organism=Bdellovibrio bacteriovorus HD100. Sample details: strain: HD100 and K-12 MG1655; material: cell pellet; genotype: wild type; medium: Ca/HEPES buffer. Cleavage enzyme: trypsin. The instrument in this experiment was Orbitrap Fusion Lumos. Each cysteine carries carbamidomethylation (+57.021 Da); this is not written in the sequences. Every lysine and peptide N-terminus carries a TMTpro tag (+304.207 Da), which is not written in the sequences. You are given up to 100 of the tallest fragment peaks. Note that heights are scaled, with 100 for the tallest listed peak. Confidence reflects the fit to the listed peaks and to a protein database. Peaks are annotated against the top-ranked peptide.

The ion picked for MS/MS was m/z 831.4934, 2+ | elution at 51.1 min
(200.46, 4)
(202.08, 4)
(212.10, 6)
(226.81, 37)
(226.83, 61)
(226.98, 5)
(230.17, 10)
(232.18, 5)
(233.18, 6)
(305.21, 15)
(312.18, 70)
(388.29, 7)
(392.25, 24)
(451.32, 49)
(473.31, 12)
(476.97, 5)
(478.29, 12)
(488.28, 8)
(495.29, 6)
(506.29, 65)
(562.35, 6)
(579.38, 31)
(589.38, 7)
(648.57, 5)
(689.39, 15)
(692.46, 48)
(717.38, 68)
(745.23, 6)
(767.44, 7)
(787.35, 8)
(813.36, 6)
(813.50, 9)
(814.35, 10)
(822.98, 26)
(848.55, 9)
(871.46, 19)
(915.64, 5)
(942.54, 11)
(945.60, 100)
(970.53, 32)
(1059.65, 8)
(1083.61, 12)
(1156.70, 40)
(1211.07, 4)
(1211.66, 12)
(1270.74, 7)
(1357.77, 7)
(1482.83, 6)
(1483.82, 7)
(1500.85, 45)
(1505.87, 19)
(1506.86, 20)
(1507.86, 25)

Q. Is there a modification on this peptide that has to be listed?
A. Modifications to report: none.

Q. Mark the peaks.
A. int NP (212.10), cleaved tag (305.21), b1 (392.25), y1 (451.32), y6^2+ (473.31), a2 (478.29), b2-H2O (488.28), int PGVLQ (495.29), b2 (506.29), y2-NH3 (562.35), y2 (579.38), a4 (689.39), y3 (692.46), b4 (717.38), parent-NH3^2+ (822.98), y5 (848.55), b6 (871.46), a7 (942.54), y6 (945.60), b7 (970.53), y7 (1059.65), b8 (1083.61), y8 (1156.70), b9 (1211.66), y9 (1270.74)

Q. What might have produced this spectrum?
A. SNPNPGVLQK
Reliability: 99%

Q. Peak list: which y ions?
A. y1, y2, y3, y5, y6, y7, y8 and y9.